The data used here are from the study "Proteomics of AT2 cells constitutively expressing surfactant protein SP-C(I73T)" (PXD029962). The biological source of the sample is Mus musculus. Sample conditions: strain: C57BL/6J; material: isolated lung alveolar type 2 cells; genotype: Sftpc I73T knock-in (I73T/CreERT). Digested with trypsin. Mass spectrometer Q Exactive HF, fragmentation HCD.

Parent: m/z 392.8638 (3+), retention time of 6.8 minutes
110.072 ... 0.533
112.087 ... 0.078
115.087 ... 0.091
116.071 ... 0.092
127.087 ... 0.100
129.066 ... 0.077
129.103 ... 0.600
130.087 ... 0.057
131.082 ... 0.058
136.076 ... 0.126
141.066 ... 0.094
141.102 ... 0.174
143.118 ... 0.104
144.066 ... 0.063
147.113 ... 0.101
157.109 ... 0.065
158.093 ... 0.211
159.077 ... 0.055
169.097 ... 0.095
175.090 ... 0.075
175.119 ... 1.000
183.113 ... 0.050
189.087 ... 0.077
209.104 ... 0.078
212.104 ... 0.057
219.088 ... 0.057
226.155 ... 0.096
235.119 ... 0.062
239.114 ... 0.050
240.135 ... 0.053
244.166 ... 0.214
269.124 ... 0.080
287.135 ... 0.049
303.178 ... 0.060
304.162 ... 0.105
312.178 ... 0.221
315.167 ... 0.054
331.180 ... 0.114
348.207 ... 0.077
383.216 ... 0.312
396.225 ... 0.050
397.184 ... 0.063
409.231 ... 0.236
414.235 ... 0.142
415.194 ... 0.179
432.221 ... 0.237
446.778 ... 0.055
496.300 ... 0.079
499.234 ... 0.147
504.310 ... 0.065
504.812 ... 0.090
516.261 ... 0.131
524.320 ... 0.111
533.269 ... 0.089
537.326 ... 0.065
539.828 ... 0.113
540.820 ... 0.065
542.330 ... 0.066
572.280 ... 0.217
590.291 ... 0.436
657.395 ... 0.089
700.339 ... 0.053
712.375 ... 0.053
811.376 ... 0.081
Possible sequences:
* KAMQGAGTQER, 90%
Modified residues: none | Explained intensity: 37% | Bond coverage: 7 of 10 | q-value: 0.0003 | Species: Mus musculus | Measured neutral mass: 1175.570 Da | Stretches of unproven order: K1-M3, Q4-G5
Interpreted peaks:
112.087  immonium R-NH3
157.109  y(1)-H2O
158.093  y(1)-NH3
175.119  y(1)
183.113  b(2)-NH3
287.135  y(2)-NH3
304.162  y(2)
331.180  b(3)
415.194  y(3)-NH3
432.221  y(3)
499.234  b(5)-NH3
516.261  b(5)
533.269  y(4)
572.280  y(5)-H2O
590.291  y(5)
700.339  y(7)-H2O